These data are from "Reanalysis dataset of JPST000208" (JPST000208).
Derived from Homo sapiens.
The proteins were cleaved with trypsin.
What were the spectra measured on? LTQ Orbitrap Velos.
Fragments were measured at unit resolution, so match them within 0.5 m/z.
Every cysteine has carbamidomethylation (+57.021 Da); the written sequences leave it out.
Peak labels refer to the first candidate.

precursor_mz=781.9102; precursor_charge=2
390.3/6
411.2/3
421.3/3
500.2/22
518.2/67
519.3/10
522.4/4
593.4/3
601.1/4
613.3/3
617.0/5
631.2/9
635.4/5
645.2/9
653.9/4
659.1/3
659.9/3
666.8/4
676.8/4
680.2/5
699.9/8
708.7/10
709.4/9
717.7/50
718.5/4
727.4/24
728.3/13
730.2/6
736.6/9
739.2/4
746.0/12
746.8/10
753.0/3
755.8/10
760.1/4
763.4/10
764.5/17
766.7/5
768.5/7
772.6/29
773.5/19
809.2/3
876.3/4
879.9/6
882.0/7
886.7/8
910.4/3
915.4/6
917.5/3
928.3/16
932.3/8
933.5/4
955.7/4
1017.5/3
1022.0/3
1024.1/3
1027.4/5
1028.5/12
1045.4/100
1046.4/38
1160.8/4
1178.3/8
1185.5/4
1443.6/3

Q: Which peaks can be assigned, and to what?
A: 421.3: y4; 518.2: y5 +P; 631.2: y6 +I; 928.3: y8 +CH; 1178.3: y10 +HI; 653.9: y11^2 +Q; 717.7: y12^2 +K; 522.4: b4; 635.4: b5 +I; 932.3: b7 +CH; 1045.4: b8 +I; 500.2: y5-18; 915.4: b7-17; 1027.4: b8-18; 1028.5: b8-17; 1017.5: a8; 772.6: precursor-18^2; 519.3: y5+i; 933.5: b7+i; 1046.4: b8+i

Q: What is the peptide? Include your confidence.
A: KKQHICHIPGCGK
Confidence: 99%

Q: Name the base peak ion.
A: At m/z 1045.4: b8, corresponding to the first 8 residues (KKQHICHI), charge 1+.

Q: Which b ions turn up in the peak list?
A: b4, b5, b7 and b8.

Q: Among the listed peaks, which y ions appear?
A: y4, y5, y6, y8, y10, y11 and y12.

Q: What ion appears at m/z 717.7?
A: m/z 717.7, ion y12^2, the last 12 residues (KQHICHIPGCGK), charge 2+.